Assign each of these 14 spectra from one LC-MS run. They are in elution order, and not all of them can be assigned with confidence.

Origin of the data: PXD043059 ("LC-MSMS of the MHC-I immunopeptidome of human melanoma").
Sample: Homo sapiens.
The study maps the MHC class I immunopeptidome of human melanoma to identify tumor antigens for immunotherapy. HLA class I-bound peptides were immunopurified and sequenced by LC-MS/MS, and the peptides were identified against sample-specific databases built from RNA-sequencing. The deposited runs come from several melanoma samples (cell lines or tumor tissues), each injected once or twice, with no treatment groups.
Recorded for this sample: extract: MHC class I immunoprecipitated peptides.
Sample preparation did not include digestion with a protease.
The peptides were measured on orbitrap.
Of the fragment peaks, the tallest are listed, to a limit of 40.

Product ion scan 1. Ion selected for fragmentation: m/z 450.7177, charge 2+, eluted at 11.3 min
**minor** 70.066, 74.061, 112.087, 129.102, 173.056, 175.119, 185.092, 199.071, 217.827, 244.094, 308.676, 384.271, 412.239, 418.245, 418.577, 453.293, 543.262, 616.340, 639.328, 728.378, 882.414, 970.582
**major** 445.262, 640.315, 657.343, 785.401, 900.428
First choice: DGAPDGRGR
Confidence in the match: 99%
Calculated mass: 899.4209 Da
Matched intensity: 90%
Organism: Homo sapiens
Precursor neutral mass: 899.421 Da
Explained peaks:
Imm-P	70.066
Imm-R-NH3	112.087
b(2)	173.056
y(1)	175.119
b(3)	244.094
y(4)	445.262
y(5)-NH3	543.262
y(6)-H2O	639.328
y(6)-NH3	640.315
y(6)	657.343
y(7)	728.378
y(8)	785.401
precursor	900.428

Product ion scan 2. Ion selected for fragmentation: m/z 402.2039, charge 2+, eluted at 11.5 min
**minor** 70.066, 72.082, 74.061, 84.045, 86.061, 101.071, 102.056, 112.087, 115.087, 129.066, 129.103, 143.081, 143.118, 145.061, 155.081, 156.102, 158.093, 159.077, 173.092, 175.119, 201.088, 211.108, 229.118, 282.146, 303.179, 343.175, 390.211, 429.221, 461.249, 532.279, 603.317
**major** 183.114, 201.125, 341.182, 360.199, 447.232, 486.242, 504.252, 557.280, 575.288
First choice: EVAGSGGAR
Confidence in the match: 99%
Calculated mass: 802.3933 Da
Matched intensity: 78%
Organism: Homo sapiens
Precursor neutral mass: 802.393 Da
Explained peaks:
Imm-V	72.082
Imm-E-H2O	84.045
int AG-CO	101.071
a(1)	102.056
Imm-R-NH3	112.087
int AG	129.066
int GS	145.061
y(1)-NH3	158.093
y(1)	175.119
a(2)	201.125
b(2)-H2O	211.108
b(2)	229.118
b(3)-H2O	282.146
y(3)	303.179
y(4)-NH3	343.175
y(4)	360.199
y(5)-H2O	429.221
y(5)	447.232
y(6)-H2O	486.242
y(6)	504.252
y(7)-H2O	557.280
y(7)	575.288

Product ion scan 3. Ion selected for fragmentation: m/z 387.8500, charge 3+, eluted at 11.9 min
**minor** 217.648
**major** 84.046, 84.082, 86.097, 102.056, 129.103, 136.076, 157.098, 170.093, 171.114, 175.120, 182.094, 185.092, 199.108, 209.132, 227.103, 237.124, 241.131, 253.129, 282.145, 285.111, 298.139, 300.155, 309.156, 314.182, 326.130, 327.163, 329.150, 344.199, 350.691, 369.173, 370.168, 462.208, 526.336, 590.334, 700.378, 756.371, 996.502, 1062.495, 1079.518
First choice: ENM(+15.99)APGENKR
Confidence in the match: 90%
Calculated mass: 1160.5244 Da
Matched intensity: 15%
Organism: Homo sapiens
Precursor neutral mass: 1160.528 Da
Explained peaks:
Imm-E-H2O	84.046
Imm-K-NH3	84.082
a(1)	102.056
y(1)	175.120
y(3) 2+	209.132
y(6) 2+	350.691
y(6)	700.378

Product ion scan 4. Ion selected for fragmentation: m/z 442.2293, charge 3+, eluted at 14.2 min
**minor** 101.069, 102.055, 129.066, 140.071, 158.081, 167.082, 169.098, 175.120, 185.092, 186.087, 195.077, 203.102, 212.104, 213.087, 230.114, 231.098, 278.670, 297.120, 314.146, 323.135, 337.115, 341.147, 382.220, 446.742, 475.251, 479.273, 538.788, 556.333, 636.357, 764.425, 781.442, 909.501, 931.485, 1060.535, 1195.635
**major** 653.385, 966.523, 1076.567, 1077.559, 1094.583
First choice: ETQGQQPPQRR
Confidence in the match: 99%
Calculated mass: 1323.6644 Da
Matched intensity: 77%
Organism: Homo sapiens
Precursor neutral mass: 1323.666 Da
Explained peaks:
a(1)	102.055
y(1)	175.120
int QG	186.087
a(2)	203.102
int TQ-H2O	212.104
b(2)-H2O	213.087
int TQ	230.114
b(2)	231.098
y(4) 2+	278.670
int QGQ	314.146
b(3)-H2O	341.147
int PQR	382.220
y(7)-NH3 2+	446.742
y(8)-NH3 2+	475.251
int PPQR	479.273
y(4)	556.333
y(5)-NH3	636.357
y(5)	653.385
y(6)-NH3	764.425
y(6)	781.442
y(7)	909.501
y(8)	966.523
y(9)-NH3	1077.559
y(9)	1094.583
y(10)	1195.635

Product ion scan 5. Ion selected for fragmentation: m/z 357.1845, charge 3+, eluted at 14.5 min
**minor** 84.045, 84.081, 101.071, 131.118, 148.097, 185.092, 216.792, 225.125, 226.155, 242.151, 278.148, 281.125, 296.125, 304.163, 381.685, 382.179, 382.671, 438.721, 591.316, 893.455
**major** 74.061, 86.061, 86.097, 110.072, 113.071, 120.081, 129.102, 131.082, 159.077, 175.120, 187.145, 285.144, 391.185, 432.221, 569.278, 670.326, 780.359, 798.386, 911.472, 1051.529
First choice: GTIQTHQER
Confidence in the match: 99%
Calculated mass: 1068.5312 Da
Matched intensity: 60%
Organism: Homo sapiens
Precursor neutral mass: 1068.532 Da
Explained peaks:
Imm-T	74.061
Imm-E-H2O	84.045
Imm-L/I	86.097
Imm-Q	101.071
Imm-H	110.072
a(2)	131.082
b(2)	159.077
y(1)	175.120
int IQ	242.151
y(4) 2+	285.144
y(2)	304.163
y(6)-NH3 2+	391.185
y(3)	432.221
y(4)	569.278
y(5)	670.326
y(6)	798.386
y(7)-H2O	893.455
y(7)	911.472

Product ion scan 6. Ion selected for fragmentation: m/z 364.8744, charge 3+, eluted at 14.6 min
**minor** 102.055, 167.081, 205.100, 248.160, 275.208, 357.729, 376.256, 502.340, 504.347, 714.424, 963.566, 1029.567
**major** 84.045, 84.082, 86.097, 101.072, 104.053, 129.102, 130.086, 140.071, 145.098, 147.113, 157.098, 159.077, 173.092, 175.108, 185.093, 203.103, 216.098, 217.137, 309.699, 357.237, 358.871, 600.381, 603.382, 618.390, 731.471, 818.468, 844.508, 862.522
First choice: ETMLNKKTK
Confidence in the match: 99%
Calculated mass: 1091.6009 Da
Matched intensity: 64%
Organism: Homo sapiens
Precursor neutral mass: 1091.601 Da
Explained peaks:
Imm-E-H2O	84.045
Imm-K-NH3	84.082
Imm-L/I	86.097
a(1)	102.055
Imm-M	104.053
y(1)-H2O	129.102
y(1)-NH3	130.086
y(1)	147.113
a(2)	203.103
y(2)	248.160
y(5) 2+	309.699
y(6)-H2O 2+	357.237
y(6)-NH3 2+	357.729
precursor-H2O 3+	358.871
y(3)	376.256
y(4)	504.347
y(5)-H2O	600.381
y(5)	618.390
y(6)	731.471
y(7)-H2O	844.508
y(7)	862.522
y(8)	963.566

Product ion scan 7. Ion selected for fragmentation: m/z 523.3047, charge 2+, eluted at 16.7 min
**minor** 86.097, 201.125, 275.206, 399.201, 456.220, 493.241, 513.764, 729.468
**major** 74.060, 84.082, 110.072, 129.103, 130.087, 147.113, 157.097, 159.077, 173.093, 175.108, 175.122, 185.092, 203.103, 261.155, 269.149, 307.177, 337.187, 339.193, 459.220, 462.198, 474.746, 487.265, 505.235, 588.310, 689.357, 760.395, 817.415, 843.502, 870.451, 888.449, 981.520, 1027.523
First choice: TTNQNVIKK
Confidence in the match: 98%
Calculated mass: 1044.5928 Da
Matched intensity: 24%
Organism: Homo sapiens
Precursor neutral mass: 1044.595 Da
Explained peaks:
a(1)	74.060
Imm-K-NH3	84.082
Imm-L/I	86.097
y(1)-H2O	129.103
y(1)-NH3	130.087
y(1)	147.113
a(2)	175.108
b(2)-H2O	185.092
b(2)	203.103
y(2)	275.206
y(6)	729.468
y(7)	843.502

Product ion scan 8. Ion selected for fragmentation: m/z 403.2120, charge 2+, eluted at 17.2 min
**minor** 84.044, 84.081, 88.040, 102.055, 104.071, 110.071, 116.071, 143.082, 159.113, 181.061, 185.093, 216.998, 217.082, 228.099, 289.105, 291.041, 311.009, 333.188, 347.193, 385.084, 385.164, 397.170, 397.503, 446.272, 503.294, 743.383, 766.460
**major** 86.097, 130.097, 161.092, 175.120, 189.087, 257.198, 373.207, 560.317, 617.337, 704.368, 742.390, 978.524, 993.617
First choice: TSGGGISAR
Confidence in the match: 99%
Calculated mass: 804.4090 Da
Matched intensity: 48%
Organism: Homo sapiens
Precursor neutral mass: 804.409 Da
Explained peaks:
Imm-L/I	86.097
a(2)	161.092
y(1)	175.120
b(2)	189.087
b(3)-H2O	228.099
y(3)	333.188
y(4)	446.272
y(5)	503.294
y(6)	560.317
y(7)	617.337
y(8)	704.368

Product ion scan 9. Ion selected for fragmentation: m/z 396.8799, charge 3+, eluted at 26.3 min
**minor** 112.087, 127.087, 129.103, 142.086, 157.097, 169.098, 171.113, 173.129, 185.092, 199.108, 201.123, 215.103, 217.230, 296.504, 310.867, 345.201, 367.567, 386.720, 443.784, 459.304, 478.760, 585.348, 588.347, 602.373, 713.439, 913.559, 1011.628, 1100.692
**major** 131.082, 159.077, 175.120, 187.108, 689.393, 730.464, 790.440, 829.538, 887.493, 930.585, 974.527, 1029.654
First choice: DVSPTTEGVKR
Confidence in the match: 99%
Calculated mass: 1187.6146 Da
Matched intensity: 38%
Organism: Homo sapiens
Precursor neutral mass: 1187.618 Da
Explained peaks:
Imm-R-NH3	112.087
y(1)	175.120
a(2)	187.108
b(2)	215.103
y(8) 3+	296.504
y(6) 2+	345.201
y(7)-H2O 2+	386.720
y(4)	459.304
y(9)-H2O 2+	478.760
y(5)	588.347
y(6)	689.393
y(7)	790.440
y(8)	887.493
y(9)	974.527

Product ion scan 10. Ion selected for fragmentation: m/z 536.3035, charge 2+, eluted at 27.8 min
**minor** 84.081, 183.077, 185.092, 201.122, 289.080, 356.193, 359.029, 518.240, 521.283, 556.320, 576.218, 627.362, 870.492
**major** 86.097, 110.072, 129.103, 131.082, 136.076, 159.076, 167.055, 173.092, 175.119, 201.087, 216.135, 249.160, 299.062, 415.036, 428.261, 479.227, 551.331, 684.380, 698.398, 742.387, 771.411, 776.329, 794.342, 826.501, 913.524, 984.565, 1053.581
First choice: SASKFTFKR
Confidence in the match: 99%
Calculated mass: 1070.5873 Da
Matched intensity: 30%
Organism: Homo sapiens
Precursor neutral mass: 1070.592 Da
Explained peaks:
Imm-K-NH3	84.081
a(2)	131.082
b(2)	159.076
y(1)	175.119
b(4)-H2O	356.193
y(4)	551.331
y(5)	698.398
y(6)	826.501
y(7)	913.524
y(8)	984.565

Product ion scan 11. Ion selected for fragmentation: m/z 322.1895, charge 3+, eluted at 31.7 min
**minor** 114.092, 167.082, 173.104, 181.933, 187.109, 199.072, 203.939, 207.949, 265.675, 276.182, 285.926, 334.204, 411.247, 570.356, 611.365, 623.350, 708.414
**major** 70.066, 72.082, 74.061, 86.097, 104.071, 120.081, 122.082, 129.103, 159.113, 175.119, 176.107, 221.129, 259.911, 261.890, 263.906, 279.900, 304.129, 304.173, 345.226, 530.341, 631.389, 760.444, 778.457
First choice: SVFTGKAVR
Confidence in the match: 90%
Calculated mass: 963.5502 Da
Matched intensity: 48%
Organism: Homo sapiens
Precursor neutral mass: 963.547 Da
Explained peaks:
Imm-V	72.082
Imm-T	74.061
Imm-F	120.081
a(2)	159.113
y(1)	175.119
b(2)	187.109
y(5) 2+	265.675
y(3)	345.226
y(5)	530.341
y(6)	631.389
y(7)-H2O	760.444
y(7)	778.457

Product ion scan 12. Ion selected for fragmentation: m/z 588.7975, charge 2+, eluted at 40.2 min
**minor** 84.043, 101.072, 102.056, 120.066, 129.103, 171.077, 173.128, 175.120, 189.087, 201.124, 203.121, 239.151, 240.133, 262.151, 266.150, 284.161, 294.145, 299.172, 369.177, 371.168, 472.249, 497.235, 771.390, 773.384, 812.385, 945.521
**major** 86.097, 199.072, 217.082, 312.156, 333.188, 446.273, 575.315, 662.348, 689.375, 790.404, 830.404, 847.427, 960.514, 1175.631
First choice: ESLGQSELASR
Confidence in the match: 99%
Calculated mass: 1175.5782 Da
Matched intensity: 77%
Organism: Homo sapiens
Precursor neutral mass: 1175.580 Da
Explained peaks:
Imm-E-H2O	84.043
Imm-L/I	86.097
Imm-Q	101.072
a(1)	102.056
int SL-CO	173.128
y(1)	175.120
a(2)	189.087
b(2)-H2O	199.072
int SL	201.124
b(2)	217.082
y(2)	262.151
int LGQ	299.172
b(3)-H2O	312.156
y(3)	333.188
b(4)-H2O	369.177
y(4)	446.273
y(9)-NH3 2+	472.249
b(5)-H2O	497.235
y(5)	575.315
y(6)	662.348
y(7)-NH3	773.384
y(7)	790.404
y(8)-NH3	830.404
y(8)	847.427
y(9)	960.514

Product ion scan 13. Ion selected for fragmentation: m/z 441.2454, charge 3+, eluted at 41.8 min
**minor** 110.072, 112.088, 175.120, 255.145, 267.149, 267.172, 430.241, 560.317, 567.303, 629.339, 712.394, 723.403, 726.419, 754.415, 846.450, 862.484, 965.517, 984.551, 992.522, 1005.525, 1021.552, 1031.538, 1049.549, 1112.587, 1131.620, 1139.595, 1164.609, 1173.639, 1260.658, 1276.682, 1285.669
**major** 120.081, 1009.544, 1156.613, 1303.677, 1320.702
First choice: HTVLELPDNKR
Confidence in the match: 65%
Precursor neutral mass: 1320.714 Da
Explained peaks:
Imm-H	110.072
Imm-R-NH3	112.088
y(1)	175.120
y(5)	629.339
y(8)	984.551

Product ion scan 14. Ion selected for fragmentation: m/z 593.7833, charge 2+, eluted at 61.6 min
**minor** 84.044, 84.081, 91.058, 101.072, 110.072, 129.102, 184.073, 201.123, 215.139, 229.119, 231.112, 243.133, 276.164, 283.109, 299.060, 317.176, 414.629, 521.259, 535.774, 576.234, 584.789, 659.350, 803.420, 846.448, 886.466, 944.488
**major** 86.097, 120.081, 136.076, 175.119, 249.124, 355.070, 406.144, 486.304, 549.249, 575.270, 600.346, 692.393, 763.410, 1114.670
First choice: EFM(+15.99)YNPLTR
Confidence in the match: 99%
Calculated mass: 1185.5488 Da
Matched intensity: 66%
Organism: Homo sapiens
Precursor neutral mass: 1185.552 Da
Explained peaks:
Imm-E-H2O	84.044
Imm-L/I	86.097
Imm-F	120.081
Imm-Y	136.076
y(1)	175.119
int LT	215.139
a(2)	249.124
y(2)	276.164
b(3)-H2O	406.144
y(4)	486.304
y(5)	600.346
y(6)	763.410
y(7)-CH4SO	846.448